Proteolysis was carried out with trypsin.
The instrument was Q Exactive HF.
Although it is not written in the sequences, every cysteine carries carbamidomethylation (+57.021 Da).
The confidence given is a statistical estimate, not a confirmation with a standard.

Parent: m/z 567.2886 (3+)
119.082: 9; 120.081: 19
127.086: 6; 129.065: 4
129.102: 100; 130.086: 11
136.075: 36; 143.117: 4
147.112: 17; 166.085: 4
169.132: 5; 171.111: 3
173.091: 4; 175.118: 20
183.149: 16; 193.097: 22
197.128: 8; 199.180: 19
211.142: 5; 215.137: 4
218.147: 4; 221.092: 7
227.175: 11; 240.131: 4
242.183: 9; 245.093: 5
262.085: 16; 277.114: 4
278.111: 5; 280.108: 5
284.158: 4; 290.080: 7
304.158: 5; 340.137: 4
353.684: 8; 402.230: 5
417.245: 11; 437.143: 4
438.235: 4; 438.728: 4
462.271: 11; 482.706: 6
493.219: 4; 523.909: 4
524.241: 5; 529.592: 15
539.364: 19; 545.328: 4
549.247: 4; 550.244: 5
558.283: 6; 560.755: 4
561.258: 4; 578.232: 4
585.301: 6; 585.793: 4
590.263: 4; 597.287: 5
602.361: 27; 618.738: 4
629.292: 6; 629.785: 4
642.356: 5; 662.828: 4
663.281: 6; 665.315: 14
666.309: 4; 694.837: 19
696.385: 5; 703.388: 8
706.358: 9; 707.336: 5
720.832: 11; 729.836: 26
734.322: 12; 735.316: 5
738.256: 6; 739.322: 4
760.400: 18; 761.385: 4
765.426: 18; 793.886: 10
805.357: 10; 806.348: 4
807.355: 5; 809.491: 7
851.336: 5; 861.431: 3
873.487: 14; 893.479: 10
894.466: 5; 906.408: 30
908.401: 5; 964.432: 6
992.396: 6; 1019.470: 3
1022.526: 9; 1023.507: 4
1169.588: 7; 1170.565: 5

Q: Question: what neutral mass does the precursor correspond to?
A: 1698.844 Da, which is the difference m/z − 1.00728 multiplied by 3.

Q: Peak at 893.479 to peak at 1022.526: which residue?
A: They sit 129.047 apart, and that matches glutamate (E) (residue mass 129.043).

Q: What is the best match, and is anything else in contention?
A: LKECFEQYGKIER
Probability: 99%

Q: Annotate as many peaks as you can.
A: [(136.075, "imm Y"), (602.361, "y5"), (729.836, "y11++"), (175.118, "y1"), (120.081, "imm F"), (765.426, "y6"), (529.592, "y12+++"), (665.315, "y10++"), (720.832, "y11-H2O++"), (417.245, "y3"), (793.886, "y12++"), (893.479, "y7"), (1022.526, "y8"), (242.183, "b2"), (1169.588, "y9"), (585.301, "y9++"), (304.158, "y2"), (438.235, "y7-H2O++"), (438.728, "y7-NH3++")]
Looks chimeric with: GYGYHGYGHPM[Oxidation]PFAK (3+), giving y1 147.112, b2 221.092, b3 278.111, y4 462.271, b5 578.232, y6 706.358, b9 992.396